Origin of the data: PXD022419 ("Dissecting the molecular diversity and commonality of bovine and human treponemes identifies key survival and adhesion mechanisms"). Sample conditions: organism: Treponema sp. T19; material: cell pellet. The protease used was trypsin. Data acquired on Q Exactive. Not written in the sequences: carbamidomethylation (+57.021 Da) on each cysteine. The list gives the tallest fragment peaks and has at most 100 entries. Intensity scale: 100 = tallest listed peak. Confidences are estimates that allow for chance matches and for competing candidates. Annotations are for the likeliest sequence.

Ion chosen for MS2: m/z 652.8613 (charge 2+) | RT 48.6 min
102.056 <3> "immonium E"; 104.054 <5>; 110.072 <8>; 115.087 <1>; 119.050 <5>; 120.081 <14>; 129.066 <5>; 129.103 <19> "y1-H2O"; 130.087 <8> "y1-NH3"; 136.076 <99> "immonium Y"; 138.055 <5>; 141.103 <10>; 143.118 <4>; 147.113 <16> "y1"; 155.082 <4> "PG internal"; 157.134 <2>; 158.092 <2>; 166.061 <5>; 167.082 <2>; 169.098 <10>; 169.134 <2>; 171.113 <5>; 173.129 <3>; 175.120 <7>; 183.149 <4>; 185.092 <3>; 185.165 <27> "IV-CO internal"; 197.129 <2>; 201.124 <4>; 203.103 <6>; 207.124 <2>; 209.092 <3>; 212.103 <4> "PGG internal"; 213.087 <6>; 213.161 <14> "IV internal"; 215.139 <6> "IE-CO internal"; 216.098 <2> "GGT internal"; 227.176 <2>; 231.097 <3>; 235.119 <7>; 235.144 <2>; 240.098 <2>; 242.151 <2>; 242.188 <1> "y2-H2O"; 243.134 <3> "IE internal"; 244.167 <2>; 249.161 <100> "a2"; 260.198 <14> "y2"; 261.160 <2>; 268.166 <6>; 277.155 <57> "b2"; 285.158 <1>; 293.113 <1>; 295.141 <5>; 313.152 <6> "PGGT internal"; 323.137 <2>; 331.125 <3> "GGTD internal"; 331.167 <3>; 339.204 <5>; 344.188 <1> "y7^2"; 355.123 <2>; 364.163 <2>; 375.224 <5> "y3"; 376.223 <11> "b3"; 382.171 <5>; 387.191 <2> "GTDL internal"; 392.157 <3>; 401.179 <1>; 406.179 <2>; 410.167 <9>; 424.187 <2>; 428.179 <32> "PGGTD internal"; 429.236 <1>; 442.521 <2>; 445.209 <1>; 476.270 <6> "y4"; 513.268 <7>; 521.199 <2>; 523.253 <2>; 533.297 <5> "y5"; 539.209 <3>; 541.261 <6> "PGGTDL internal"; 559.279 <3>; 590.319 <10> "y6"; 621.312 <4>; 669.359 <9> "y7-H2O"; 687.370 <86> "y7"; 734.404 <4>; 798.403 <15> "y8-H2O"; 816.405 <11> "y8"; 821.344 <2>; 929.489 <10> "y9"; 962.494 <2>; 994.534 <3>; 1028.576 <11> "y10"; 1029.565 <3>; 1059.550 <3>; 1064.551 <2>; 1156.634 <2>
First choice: YIVIEPGGTDLK (almost certain)
Modifications: none
Calculated mass: 1303.7024 Da
Precursor mass error: +4.3 ppm
Cleavages seen: 10 of 11
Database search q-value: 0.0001
From protein: DNA-directed RNA polymerase subunit beta' (rpoC, A0AA87NRH8)
Location: 134-145
Neutral mass: 1303.708 Da